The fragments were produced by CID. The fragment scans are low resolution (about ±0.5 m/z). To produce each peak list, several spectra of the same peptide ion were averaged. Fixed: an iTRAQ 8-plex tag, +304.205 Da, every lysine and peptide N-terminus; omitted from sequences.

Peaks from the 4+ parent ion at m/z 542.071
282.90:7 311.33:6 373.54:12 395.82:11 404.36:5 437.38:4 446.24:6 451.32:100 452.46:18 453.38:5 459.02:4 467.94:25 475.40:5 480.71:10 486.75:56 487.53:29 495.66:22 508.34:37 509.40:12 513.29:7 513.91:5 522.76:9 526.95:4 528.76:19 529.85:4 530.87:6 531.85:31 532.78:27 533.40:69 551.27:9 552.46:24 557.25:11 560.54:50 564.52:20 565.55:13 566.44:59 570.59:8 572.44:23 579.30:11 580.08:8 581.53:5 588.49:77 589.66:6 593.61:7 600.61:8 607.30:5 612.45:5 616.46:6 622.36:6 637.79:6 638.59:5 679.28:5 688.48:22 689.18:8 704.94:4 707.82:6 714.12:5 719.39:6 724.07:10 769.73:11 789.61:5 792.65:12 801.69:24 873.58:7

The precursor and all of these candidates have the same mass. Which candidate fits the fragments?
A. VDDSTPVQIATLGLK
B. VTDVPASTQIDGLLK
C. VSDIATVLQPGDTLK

C: VSDIATVLQPGDTLK. Count of matched b and y ions: 6 for A, 6 for B and 11 for C.

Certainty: confident
Identified fragments:
ion	m/z
y1	451.32
y2	564.52
y6^2+	467.94
y7^2+	531.85
y8^2+	588.49
y10^2+	688.48
y11^2+	724.07
b1	404.36
b4	719.39
b7^2+	495.66
b8^2+	552.46
b13^2+	801.69
b7-H2O^2+	486.75
b13-H2O^2+	792.65
y1 isotope	452.46